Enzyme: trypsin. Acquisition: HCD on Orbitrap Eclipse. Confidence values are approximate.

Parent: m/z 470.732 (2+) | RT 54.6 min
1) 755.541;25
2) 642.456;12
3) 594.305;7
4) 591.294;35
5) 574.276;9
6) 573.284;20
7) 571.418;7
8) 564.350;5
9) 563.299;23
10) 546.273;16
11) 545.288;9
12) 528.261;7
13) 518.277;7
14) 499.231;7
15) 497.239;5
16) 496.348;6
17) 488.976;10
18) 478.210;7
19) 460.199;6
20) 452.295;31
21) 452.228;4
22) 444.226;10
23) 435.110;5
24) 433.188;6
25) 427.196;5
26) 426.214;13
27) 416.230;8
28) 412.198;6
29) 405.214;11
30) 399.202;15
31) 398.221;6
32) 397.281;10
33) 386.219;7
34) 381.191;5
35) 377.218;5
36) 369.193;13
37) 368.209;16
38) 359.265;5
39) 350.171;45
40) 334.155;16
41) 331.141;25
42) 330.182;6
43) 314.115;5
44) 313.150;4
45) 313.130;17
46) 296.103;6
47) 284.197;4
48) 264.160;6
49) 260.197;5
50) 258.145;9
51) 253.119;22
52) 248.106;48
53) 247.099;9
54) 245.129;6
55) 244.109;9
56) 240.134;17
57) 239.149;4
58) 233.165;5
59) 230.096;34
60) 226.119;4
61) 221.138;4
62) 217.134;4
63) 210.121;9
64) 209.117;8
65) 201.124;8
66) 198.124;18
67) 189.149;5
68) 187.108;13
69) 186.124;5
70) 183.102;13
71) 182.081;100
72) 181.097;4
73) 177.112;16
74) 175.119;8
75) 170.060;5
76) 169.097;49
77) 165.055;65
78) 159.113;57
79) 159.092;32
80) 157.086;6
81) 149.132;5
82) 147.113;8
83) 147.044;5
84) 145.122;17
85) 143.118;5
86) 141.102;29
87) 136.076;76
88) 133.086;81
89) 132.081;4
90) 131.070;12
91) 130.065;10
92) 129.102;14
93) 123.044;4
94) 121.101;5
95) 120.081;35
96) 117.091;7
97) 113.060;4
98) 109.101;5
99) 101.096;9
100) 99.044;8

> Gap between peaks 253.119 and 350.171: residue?
Difference 97.052, in line with proline (P) (residue mass 97.053).

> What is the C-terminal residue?
Y (tyrosine).

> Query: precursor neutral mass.
M = (m/z − 1.00728) × 2 = 939.449 Da.

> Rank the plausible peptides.
WGSLFPAY, probability 99%

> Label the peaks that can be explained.
120.081 = imm F, 136.076 = imm Y, 159.092 = imm W, 182.081 = y_1, 240.134 = internal GSL-H2O, 244.109 = b_2, 253.119 = y_2, 258.145 = internal GSL, 313.130 = b_3-H2O, 331.141 = b_3, 350.171 = y_3, 405.214 = internal GSLF, 416.230 = a_4, 426.214 = b_4-H2O, 444.226 = b_4, 497.239 = y_4, 563.299 = a_5, 573.284 = b_5-H2O, 591.294 = b_5